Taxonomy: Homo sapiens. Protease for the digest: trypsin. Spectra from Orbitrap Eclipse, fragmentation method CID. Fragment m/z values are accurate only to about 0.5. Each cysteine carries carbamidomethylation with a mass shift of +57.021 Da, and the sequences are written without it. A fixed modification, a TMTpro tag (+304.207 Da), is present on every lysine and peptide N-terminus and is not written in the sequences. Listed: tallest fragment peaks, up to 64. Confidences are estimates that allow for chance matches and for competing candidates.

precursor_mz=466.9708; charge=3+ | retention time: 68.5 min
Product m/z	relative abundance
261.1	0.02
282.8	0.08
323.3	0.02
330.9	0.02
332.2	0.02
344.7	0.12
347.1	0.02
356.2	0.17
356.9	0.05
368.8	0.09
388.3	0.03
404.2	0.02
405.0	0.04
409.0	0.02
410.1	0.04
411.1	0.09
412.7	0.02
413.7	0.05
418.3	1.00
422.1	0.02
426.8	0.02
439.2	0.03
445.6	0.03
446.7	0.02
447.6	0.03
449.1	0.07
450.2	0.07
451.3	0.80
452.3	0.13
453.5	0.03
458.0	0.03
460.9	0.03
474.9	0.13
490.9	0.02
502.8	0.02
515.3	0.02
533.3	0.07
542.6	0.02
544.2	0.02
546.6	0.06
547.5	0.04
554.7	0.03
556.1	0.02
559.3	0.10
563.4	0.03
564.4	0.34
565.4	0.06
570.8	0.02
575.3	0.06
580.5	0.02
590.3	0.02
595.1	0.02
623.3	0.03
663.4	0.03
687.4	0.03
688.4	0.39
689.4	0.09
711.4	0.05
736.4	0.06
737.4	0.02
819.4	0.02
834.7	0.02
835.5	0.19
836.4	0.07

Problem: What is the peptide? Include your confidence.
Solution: NVGIFLK
P(correct): 95%

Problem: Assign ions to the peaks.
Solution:
* 344.7 = b4^2
* 356.2 = y3^2
* 418.3 = b5^2
* 451.3 = y1
* 452.3 = y1 M+1
* 474.9 = b6^2
* 490.9 = y6^2
* 564.4 = y2
* 565.4 = y2 M+1
* 575.3 = b3
* 688.4 = b4
* 689.4 = b4 M+1
* 711.4 = y3
* 835.5 = b5
* 836.4 = b5 M+1

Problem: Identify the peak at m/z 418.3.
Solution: m/z 418.3 represents b5^2, namely the first 5 residues (NVGIF), charge 2+.

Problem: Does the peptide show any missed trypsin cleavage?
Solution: Zero.

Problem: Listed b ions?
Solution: b3, b4, b5 and b6.